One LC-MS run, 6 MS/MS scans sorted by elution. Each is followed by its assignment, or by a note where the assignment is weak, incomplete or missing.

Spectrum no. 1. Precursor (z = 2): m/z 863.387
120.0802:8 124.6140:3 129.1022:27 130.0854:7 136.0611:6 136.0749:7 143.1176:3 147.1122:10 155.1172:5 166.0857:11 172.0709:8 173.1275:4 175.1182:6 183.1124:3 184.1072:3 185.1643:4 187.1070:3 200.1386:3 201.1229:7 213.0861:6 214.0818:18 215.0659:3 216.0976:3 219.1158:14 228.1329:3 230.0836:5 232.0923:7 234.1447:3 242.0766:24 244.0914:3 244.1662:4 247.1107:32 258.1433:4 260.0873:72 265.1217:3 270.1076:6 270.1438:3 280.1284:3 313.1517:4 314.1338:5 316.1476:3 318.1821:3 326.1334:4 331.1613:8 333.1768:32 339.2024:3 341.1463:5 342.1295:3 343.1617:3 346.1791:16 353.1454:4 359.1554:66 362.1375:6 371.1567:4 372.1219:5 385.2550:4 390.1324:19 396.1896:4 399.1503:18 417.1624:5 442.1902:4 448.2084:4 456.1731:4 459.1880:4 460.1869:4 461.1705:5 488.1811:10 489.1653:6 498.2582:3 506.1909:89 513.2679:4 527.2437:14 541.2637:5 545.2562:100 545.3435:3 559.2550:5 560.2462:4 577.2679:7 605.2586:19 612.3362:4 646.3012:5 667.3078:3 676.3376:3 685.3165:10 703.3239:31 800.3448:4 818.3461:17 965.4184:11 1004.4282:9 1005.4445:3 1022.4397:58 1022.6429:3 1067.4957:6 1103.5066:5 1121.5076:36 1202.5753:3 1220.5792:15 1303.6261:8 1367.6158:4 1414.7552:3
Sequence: (+57.02)-SDVM(+15.99)VVGFDGTPDGEK [0.70]
Identified fragments: 545.26: y5; 506.19: b4; 260.09: b2; 359.16: b3; 1022.44: y10; 1121.51: y11; 247.11: internal-VM(+15.99); 333.18: y3; 703.32: y7; 129.10: y1-H2O; 242.08: b2-H2O; 605.26: b5; 399.15: internal-PDGE; 818.35: y8; 346.18: internal-VM(+15.99)V; 1220.58: y12; 527.24: y5-H2O; 219.12: internal-VM(+15.99)-CO; 965.42: y9; 147.11: y1; 685.32: y7-H2O; 488.18: b4-H2O; 1004.43: y10-H2O; 120.08: imm(F); 331.16: a3; 232.09: a2; 577.27: a5; 130.09: y1-NH3; 362.14: internal-DVM(+15.99); 270.11: internal-PDG; 213.09: internal-PD; 341.15: b3-H2O; 314.13: internal-TPD; 541.26: b5-CH4SO; 1103.51: y11-H2O; 646.30: y6; 1367.62: y13; 371.16: internal-DGTP; 258.14: y2-H2O; 442.19: b4-CH4SO; 800.34: y8-H2O; 316.15: y3-NH3; 1202.58: y12-H2O

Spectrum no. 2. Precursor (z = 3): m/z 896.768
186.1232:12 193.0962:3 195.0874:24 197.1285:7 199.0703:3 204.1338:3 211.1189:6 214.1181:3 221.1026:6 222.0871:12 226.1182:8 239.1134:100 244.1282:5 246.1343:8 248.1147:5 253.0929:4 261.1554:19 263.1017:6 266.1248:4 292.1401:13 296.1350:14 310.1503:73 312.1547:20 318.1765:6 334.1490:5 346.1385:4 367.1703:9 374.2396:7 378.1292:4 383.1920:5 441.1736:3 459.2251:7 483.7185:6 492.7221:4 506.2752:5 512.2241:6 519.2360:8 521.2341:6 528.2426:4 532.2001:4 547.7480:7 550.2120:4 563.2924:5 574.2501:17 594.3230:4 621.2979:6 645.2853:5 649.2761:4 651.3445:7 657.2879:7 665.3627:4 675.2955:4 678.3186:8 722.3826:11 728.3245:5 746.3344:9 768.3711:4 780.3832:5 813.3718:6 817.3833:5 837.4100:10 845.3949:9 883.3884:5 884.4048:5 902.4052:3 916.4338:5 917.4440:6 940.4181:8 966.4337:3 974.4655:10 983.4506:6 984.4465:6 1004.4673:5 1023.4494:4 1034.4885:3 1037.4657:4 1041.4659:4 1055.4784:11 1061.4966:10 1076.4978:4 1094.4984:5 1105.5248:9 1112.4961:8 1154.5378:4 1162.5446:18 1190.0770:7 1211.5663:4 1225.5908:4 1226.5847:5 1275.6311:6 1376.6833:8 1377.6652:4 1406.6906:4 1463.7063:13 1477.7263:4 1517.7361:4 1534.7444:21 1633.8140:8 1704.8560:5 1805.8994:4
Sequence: THAPVDFDTAVASTITSH(+57.02)DAGYINK [0.55] / THAPVDFDTAVASTITSHD(+57.02)AGYINK [0.10]
Same sequence; the site is what is uncertain.
Identified fragments, taking the likeliest candidate: 239.11: b2; 310.15: b3; 1534.74: y14; 312.15: internal-PVD; 261.16: y2; 1162.54: y10; 574.25: internal-PVDFD; 292.14: b3-H2O; 1463.71: y13; 1055.48: b10; 974.47: y8; 1061.50: y9; 519.24: b10-H2O++; 1633.81: y15; 1376.68: y12; 459.23: internal-PVDF; 374.24: y3; 197.13: internal-PV; 1190.08: y22++; 483.72: b9-H2O++; 1275.63: y11; 263.10: internal-DF; 984.45: b9; 211.12: a2; 221.10: b2-H2O; 621.30: b6; 244.13: y2-NH3; 383.19: internal-APVD; 1704.86: y16; 883.39: b8; 506.28: b5; 780.38: y7; 1226.58: b12 13C; 1154.54: b11; 1225.59: b12; 594.32: y5; 1037.47: b10-H2O; 675.30: internal-PVDFDT; 768.37: b7; 1805.90: y17; 1517.74: y14-NH3; 1076.50: b21++; 665.36: y6; 528.24: b10++; 492.72: b9++; 378.13: internal-DFD; 1034.49: y19++; 966.43: b9-H2O

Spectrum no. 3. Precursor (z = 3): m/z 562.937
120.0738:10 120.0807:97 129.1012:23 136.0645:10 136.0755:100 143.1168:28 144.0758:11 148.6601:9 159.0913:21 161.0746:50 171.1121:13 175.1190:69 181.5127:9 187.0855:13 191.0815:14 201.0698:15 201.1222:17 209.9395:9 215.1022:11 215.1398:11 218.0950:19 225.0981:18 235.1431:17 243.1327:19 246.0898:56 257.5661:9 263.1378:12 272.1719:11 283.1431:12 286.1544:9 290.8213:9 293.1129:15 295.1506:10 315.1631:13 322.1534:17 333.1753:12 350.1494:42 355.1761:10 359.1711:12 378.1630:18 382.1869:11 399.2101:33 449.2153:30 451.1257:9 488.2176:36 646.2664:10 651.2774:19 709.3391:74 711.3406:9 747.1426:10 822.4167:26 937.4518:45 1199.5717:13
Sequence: (+57.02)-MGLEYVDIFYSHR [0.75]
Identified fragments: 136.08: imm(Y); 120.08: imm(F); 709.34: y5; 175.12: y1; 246.09: b2; 161.07: a1; 937.45: y7; 488.22: b4; 399.21: y3; 143.12: internal-GL-CO; 822.42: y6; 243.13: internal-LE; 651.28: b5; 218.10: a2; 378.16: internal-YVD; 225.10: internal-SH; 235.14: internal-YV-CO; 293.11: internal-EY; 171.11: internal-GL; 1199.57: y9; 263.14: internal-YV; 359.17: b3; 215.14: internal-LE-CO; 215.10: internal-VD; 382.19: y3-NH3; 355.18: y5++; 295.15: y2-NH3

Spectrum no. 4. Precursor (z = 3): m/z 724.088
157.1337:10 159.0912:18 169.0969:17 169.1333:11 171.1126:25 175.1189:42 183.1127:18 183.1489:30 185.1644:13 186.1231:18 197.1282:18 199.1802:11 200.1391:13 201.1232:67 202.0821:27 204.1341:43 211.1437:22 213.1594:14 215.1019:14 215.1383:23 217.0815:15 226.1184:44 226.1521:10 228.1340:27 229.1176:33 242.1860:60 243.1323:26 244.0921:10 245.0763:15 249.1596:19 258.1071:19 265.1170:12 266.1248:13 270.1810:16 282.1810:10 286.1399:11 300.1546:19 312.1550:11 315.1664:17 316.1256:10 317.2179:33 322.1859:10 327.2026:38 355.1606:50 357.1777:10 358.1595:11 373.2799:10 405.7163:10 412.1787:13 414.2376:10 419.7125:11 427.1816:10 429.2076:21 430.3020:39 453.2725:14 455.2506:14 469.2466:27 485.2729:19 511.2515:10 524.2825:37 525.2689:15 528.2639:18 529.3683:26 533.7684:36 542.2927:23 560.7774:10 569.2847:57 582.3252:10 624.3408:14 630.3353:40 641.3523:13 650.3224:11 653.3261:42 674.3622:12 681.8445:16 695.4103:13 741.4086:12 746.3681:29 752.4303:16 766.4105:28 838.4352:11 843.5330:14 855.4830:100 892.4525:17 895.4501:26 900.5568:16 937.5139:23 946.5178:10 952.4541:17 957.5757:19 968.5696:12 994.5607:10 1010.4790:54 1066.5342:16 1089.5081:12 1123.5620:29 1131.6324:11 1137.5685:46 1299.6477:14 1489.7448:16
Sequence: none found

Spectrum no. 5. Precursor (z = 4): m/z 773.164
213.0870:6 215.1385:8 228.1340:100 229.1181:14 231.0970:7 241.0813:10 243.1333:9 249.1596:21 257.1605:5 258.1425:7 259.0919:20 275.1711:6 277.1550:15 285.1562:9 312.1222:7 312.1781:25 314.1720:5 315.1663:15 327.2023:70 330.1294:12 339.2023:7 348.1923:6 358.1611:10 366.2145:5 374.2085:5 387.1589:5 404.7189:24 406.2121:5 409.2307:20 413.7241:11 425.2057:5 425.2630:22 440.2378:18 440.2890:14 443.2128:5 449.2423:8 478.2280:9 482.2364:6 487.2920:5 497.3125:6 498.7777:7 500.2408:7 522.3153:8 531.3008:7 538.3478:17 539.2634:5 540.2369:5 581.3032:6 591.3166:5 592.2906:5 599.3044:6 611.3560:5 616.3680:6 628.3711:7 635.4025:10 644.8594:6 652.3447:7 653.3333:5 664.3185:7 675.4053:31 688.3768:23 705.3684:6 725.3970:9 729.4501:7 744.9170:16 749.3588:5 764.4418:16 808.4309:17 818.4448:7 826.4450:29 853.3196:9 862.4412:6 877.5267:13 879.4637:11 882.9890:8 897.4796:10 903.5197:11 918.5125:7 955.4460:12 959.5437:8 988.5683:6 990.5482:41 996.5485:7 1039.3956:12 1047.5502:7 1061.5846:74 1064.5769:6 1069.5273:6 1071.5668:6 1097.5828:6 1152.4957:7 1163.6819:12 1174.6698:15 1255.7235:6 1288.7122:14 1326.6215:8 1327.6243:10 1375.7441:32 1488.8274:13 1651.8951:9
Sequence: (+57.02)-VAVIGGGNTAVEEALYLSNIASEVHLIHR [0.75]
Identified fragments: 228.13: b2; 1061.58: y9; 327.20: b3; 990.55: y8; 1375.74: y12; 675.41: y5; 826.45: b9; 312.18: y2; 688.38: y12++; 425.26: y3; 249.16: internal-LY-CO; 259.09: internal-EE; 538.35: y4; 808.43: b9-H2O; 744.92: y13++; 277.16: internal-LY; 1174.67: y10; 315.17: internal-LSN; 440.29: b4; 229.12: internal-VE; 1288.71: y11; 1488.83: y13; 330.13: internal-EEA; 903.52: y7; 879.46: b10-H2O; 358.16: internal-VEE; 241.08: internal-EE-H2O; 897.48: b10; 478.23: internal-YLSN; 1651.90: y14; 725.40: b8; 285.16: internal-IGGG; 882.99: y15++; 1047.55: y18++; 231.10: internal-EE-CO; 918.51: y16++; 531.30: y9++; 996.55: b11; 644.86: y11++; 497.31: b5; 348.19: internal-ALY; 611.36: b7; 314.17: internal-EAL; 443.21: internal-EEAL

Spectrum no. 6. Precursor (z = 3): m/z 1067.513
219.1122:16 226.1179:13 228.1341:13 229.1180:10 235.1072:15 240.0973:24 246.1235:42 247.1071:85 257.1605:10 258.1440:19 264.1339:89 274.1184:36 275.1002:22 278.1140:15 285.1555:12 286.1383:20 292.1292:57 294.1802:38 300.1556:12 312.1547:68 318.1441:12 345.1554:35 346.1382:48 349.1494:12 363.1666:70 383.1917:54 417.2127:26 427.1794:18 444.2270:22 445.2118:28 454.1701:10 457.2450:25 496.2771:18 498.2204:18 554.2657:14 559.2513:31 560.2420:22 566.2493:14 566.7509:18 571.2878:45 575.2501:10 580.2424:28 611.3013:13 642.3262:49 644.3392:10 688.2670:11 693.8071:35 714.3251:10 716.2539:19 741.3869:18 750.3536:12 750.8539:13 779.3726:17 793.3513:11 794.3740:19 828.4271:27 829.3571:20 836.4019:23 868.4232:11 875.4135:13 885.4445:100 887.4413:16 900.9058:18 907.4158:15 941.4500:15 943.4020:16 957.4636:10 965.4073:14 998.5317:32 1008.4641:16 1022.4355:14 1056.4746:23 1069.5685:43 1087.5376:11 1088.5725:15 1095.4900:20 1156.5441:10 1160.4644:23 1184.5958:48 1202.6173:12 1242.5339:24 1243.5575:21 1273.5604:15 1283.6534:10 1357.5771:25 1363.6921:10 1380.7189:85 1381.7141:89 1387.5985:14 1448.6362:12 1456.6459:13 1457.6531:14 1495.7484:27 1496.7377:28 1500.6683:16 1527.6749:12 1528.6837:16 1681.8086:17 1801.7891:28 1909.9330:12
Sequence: QYAVDFSGDGHINLWDPVDAIGSVANYFK picked at isotope +2 [0.85] / QYAVDFSGDGHIN(+0.98)LWDPVDAIGSVANYFK picked at isotope +1 [0.15]
Deamidation and a 13C precursor both add about 1 Da.
Molecular formula: C147H208N36O45; Calculated monoisotopic mass: 3197.5094 Da; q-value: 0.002
Identified fragments, taking the likeliest candidate: 885.44: y8; 264.13: a2; 1381.71: y13 13C; 1380.72: y13; 363.17: b3; 312.15: internal-DPV; 292.13: b2; 383.19: internal-PVDA; 642.33: y5; 346.14: b3-NH3; 1184.60: y11; 571.29: y4; 1069.57: y10; 294.18: y2; 274.12: b2-H2O; 345.16: b3-H2O; 693.81: b13-H2O++; 998.53: y9; 559.25: b5-H2O; 1801.79: b16-NH3; 445.21: b4-NH3; 580.24: b11-H2O++; 1495.75: y14; 828.43: y7; 457.25: y3; 1160.46: b11-NH3; 1056.47: b19-H2O++; 444.23: b4-H2O; 560.24: b5-NH3; 275.10: b2-NH3; 286.14: internal-AVD; 258.14: internal-IGS; 496.28: internal-PVDAI; 741.39: y6; 900.91: b16-H2O++; 427.18: internal-DPVD; 1681.81: y15; 1500.67: b14-NH3; 278.11: internal-NY; 1273.56: b12-NH3; 235.11: internal-YA; 1387.60: b13-NH3; 554.27: y4-NH3; 965.41: b9-H2O; 228.13: internal-IN; 750.85: b14-H2O++ 13C; 349.15: internal-ANY; 300.16: internal-DAI; 285.16: internal-VAN; 750.35: b14-H2O++; 868.42: y8-NH3; 793.35: b7-H2O; 1283.65: y12; 1363.69: y13-NH3

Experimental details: The sample under study is from Escherichia coli. Digestion protease: trypsin. The mass spectrometer used was Q Exactive, with HCD as the fragmentation method.